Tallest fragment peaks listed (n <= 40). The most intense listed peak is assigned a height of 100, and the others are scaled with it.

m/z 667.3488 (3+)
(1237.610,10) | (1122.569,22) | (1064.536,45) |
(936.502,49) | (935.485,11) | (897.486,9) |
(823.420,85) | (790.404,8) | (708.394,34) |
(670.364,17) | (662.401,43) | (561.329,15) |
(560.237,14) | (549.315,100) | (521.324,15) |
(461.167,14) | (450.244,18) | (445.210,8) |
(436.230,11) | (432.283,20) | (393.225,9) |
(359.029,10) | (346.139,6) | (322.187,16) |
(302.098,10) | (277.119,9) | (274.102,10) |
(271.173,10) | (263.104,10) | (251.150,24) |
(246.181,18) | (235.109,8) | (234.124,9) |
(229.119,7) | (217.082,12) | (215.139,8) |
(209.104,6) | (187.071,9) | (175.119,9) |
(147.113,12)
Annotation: {"y1": 147.11, "y2": 246.18, "y4": 432.28, "y5": 561.33, "y6": 708.39, "y7": 823.42, "y8": 936.50, "y10": 1122.57, "b2": 251.15, "b3": 322.19, "b4": 393.23, "b5": 450.24, "b6": 549.32, "b7": 662.40, "b10": 935.49, "b11": 1064.54, "a6": 521.32, "internal-GE": 187.07, "internal-HA": 209.10, "internal-IT": 215.14, "internal-TD": 217.08, "internal-ID": 229.12, "internal-DF-CO": 235.11, "internal-DF": 263.10, "internal-TDG": 274.10, "internal-FE": 277.12, "internal-DGE": 302.10}
Proposed sequence: IHAAGVITDGEIDFESVVK (high)
Modifications: none; Formula: C89H142N22O30; Theoretical neutral mass: 1999.0262 Da; Intensity explained: 82%; Bond coverage: 15 of 18; Species: Verticillium dahliae; Observed mass: 1999.025 Da

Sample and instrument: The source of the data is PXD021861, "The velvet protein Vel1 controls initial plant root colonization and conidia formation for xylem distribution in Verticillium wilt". The sample under study is from Verticillium dahliae JR2. The sample: strain: JR2; material: mycelium; medium: potato dextrose medium; time: 72 h growth; extract: GFP-Trap affinity pull-down. For digestion, trypsin was used. Measured on Q Exactive HF. Where isotope peaks gave a fragment's charge, it was converted to its singly charged m/z.